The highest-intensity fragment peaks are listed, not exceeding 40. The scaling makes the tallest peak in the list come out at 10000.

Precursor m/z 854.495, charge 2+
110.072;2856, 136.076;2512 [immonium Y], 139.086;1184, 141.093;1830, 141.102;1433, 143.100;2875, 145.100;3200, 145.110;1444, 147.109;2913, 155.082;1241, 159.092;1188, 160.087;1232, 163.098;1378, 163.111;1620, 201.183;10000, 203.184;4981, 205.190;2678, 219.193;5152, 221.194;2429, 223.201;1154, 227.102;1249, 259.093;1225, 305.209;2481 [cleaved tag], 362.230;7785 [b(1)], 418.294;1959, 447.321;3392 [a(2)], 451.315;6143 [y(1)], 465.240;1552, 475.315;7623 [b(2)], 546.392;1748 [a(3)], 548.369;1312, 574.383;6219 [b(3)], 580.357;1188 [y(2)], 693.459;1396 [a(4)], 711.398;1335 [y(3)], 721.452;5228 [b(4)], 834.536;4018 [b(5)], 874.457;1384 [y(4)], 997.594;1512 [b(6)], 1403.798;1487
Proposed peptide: [iTRAQ8plex]-GLVFLYMEK[iTRAQ8plex]
Estimated probability: 0.99
Formula: C67[13C]14H130N16[15N]2O19S | Share of listed intensity explained: 48% | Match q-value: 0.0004 | Observed mass: 1706.975 Da | Termini: one end was not made by the enzyme | Order taken from the database: none

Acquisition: Taxonomy: Homo sapiens. Recorded for this sample: material: uterosacral ligament connective tissue. Proteolysis: trypsin. Spectra from Q Exactive.